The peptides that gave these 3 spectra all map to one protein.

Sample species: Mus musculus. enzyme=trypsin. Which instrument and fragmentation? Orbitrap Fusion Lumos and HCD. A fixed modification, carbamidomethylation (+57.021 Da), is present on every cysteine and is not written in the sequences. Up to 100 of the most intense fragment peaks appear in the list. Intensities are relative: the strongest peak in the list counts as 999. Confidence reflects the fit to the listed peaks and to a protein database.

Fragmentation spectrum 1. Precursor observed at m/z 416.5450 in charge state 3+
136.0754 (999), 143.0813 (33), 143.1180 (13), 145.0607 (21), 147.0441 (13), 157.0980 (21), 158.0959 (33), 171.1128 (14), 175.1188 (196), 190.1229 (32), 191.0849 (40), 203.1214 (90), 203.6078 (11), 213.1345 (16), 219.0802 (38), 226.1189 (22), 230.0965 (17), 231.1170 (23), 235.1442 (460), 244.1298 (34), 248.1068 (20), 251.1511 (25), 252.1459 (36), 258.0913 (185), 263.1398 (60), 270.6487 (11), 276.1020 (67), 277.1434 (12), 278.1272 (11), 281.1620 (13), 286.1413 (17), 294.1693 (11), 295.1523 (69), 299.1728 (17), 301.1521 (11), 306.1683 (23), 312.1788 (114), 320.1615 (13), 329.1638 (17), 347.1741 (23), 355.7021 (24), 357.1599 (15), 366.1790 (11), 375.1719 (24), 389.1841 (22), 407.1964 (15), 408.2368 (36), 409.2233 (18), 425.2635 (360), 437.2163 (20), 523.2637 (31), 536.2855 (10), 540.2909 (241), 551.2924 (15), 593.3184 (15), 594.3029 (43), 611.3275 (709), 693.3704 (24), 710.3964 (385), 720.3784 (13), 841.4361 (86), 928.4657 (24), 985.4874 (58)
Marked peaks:
Imm-Y 136.0754
y5 611.3275
a2 235.1442
y6 710.3964
y3 425.2635
y4 540.2909
y1 175.1188
int. GSM-H2O 258.0913
y2 312.1788
int. MV-CO 203.1214
y7 841.4361
y2-NH3 295.1523
int. GSM 276.1020
b2 263.1398
y9 985.4874
y5-NH3 594.3029
int. SM-CO 191.0849
int. SM 219.0802
y3-NH3 408.2368
int. VGS 244.1298
y4-NH3 523.2637
int. IH 251.1511
y8 928.4657
y6-NH3 693.3704
int. VGSM 375.1719
y6 2+ 355.7021
y5 2+ 306.1683
int. MV 231.1170
b4-H2O 389.1841
int. VGS-H2O 226.1189
int. VG 157.0980
int. GS 145.0607
int. ADIH 437.2163
int. VAD 286.1413
y3 2+ 213.1345
y5-H2O 593.3184
b4 407.1964
int. VA 171.1128
int. VA-CO 143.1180
b3 320.1615
y2-H2O 294.1693
y4 2+ 270.6487
int. DIH 366.1790
Peptide call: YVGSMVADIHR, very high

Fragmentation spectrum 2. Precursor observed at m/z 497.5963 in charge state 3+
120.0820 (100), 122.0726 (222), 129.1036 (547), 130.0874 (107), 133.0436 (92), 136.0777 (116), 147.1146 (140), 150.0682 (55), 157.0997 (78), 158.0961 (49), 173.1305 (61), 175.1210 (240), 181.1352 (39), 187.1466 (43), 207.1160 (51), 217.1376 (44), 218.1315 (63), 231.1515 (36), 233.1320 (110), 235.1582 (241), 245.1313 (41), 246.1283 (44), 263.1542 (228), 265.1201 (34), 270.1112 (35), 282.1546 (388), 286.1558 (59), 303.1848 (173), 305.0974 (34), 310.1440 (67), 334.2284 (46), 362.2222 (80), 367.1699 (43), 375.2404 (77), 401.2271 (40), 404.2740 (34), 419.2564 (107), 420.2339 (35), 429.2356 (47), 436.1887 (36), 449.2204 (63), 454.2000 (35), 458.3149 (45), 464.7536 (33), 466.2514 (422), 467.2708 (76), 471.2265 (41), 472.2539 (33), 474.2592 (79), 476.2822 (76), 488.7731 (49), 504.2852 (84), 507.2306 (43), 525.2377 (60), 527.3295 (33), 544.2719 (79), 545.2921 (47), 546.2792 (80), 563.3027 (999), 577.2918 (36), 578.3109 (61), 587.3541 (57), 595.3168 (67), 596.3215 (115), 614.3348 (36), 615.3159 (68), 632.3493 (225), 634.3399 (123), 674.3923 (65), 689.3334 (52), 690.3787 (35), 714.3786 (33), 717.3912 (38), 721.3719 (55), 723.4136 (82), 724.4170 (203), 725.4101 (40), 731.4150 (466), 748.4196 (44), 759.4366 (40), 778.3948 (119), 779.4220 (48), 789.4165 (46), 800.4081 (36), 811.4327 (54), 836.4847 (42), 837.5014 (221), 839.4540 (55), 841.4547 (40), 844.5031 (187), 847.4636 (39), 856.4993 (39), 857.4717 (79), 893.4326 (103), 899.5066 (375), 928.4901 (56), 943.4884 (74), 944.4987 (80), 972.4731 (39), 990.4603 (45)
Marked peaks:
y5 563.3027
b2 2+ 129.1036
y4 466.2514
y5 2+ 282.1546
y1 175.1210
y3 303.1848
y6 634.3399
y8 778.3948
Imm-Y 136.0777
Imm-F 120.0820
y5-NH3 546.2792
y11 2+ 544.2719
b8 857.4717
int. PPD 310.1440
y4-NH3 449.2204
int. PPDGSA 525.2377
y3-NH3 286.1558
b8-H2O 839.4540
y7 721.3719
y1-NH3 158.0961
b8 2+ 429.2356
y10-H2O 972.4731
int. PPDGS 454.2000
b8-H2O 2+ 420.2339
int. PDG 270.1112
b3 404.2740
b9 2+ 464.7536
Peptide call: KKFPPDGSAPYGAR, very high

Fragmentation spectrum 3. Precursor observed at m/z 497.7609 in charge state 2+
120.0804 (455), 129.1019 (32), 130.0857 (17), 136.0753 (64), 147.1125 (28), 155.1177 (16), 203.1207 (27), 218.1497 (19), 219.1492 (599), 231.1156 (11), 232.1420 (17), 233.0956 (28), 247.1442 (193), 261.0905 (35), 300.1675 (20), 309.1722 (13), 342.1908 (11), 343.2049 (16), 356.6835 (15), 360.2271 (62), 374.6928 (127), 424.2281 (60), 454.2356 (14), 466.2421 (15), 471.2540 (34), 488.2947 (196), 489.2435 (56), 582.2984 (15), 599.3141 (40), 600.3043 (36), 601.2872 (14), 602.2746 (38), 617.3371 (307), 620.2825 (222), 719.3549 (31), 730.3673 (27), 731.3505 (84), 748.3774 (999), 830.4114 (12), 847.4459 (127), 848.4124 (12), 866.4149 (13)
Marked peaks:
y6 748.3774
a2 219.1492
Imm-F 120.0804
y5 617.3371
y4 488.2947
b2 247.1442
y6 2+ 374.6928
y7 847.4459
y6-NH3 731.3505
y7 2+ 424.2281
parent-NH3 2+ 489.2435
y5-NH3 600.3043
int. ME 261.0905
y1-H2O 129.1019
int. ME-CO 233.0956
y1 147.1125
int. VM-CO 203.1207
y6-H2O 730.3673
y5-H2O 2+ 300.1675
y1-NH3 130.0857
y3-NH3 343.2049
y5 2+ 309.1722
b7 848.4124
int. VM 231.1156
int. QGR 342.1908
Peptide call: FVMEQGRK, very high

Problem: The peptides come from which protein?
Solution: Fructose-1,6-bisphosphatase 1 (Fbp1, Q9QXD6).

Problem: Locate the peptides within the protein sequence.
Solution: FVMEQGRK (17-24), KKFPPDGSAPYGAR (231-244), YVGSMVADIHR (245-255).

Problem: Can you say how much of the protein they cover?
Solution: Covered: 33 of 338 residues = 10%.